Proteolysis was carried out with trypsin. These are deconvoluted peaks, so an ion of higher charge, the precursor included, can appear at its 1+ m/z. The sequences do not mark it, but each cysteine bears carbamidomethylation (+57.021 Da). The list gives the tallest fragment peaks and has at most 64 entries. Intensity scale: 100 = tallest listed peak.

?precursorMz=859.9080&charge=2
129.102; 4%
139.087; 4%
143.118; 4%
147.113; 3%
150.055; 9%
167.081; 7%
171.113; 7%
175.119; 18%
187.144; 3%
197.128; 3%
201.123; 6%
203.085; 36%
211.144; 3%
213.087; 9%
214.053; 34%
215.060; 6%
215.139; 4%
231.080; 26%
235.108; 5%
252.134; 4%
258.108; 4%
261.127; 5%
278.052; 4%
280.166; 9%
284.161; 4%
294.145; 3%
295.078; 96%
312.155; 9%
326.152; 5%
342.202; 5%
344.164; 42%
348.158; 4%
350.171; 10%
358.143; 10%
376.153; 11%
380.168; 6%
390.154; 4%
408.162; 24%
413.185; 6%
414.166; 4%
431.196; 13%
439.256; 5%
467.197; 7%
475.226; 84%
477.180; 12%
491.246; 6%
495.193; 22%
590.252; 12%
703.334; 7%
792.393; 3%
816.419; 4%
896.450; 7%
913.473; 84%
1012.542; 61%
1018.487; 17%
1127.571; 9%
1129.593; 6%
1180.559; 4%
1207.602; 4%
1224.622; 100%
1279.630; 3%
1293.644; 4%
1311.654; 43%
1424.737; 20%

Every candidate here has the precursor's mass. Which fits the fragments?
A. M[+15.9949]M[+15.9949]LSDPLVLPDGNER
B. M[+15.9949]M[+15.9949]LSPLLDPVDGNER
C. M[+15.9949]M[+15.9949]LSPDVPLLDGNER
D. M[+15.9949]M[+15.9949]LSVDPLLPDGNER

Option: C; peptide: M[+15.9949]M[+15.9949]LSPDVPLLDGNER. How many b and y ions does each candidate match? 10 for A, 10 for B, 14 for C and 10 for D.

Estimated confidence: very strong
What each peak is: y1 = 175.12; internal VP = 197.13; internal LS = 201.12; internal PL = 211.14; internal PD = 213.09; b2-CH4SO = 231.08; internal M[+15.9949]L = 261.13; b2 = 295.08; internal PDV = 312.16; internal LLD = 342.20; b3-CH4SO = 344.16; internal M[+15.9949]LS = 348.16; a3 = 380.17; b3-H2O = 390.15; b3 = 408.16; b4-CH4SO = 431.20; internal PLLD = 439.26; a4 = 467.20; y4 = 475.23; b4-H2O = 477.18; b4 = 495.19; y5 = 590.25; y6 = 703.33; y7 = 816.42; y8-NH3 = 896.45; y8 = 913.47; y9 = 1012.54; y10 = 1127.57; y11-NH3 = 1207.60; y11 = 1224.62; y12-H2O = 1293.64; y12 = 1311.65; y13 = 1424.74